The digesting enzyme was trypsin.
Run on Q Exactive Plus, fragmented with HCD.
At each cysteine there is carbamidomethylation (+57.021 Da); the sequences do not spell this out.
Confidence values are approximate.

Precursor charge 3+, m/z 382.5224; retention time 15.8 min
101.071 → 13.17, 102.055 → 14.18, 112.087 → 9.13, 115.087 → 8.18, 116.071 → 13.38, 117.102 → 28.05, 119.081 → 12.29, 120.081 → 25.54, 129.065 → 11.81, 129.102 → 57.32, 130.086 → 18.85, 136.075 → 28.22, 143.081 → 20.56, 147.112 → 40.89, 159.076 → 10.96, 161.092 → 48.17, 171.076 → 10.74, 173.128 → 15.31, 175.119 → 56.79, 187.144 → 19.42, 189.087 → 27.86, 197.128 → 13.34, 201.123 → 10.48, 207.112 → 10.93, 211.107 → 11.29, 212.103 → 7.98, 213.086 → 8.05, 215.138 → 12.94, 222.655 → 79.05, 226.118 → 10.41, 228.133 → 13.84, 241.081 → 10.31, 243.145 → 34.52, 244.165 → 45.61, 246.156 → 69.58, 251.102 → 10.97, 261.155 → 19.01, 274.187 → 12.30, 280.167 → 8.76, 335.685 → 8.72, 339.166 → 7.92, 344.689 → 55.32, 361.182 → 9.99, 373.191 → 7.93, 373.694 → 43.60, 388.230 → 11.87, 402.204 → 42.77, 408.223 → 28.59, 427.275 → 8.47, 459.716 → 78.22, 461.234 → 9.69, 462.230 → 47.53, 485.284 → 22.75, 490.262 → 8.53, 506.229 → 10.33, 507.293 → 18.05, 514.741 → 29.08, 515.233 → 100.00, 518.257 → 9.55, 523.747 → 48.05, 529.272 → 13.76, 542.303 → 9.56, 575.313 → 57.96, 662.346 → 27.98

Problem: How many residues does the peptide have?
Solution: The peptide is 9 residues long.

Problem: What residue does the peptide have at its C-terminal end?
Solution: It is arginine (R).

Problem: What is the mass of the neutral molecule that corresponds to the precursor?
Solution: 1144.545 Da, the result of (m/z minus 1.00728) times 3.

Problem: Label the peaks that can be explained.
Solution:
175.119 → y1 +R
222.655 → y3++ +LR
280.167 → y4++ +D
344.689 → y5++ +E
402.204 → y6++ +D
459.716 → y7++ +D
523.747 → y8++ +Q
228.133 → b2 +VQ
427.275 → y3-NH3
542.303 → y4-NH3
335.685 → y5-H2O++
514.741 → y8-H2O++
515.233 → y8-NH3++
211.107 → b2-NH3
101.071 → Imm-Q
102.055 → Imm-E
112.087 → Imm-R-NH3

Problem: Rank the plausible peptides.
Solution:
* VQDDEDLRR, probability 99%

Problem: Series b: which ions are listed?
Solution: b2.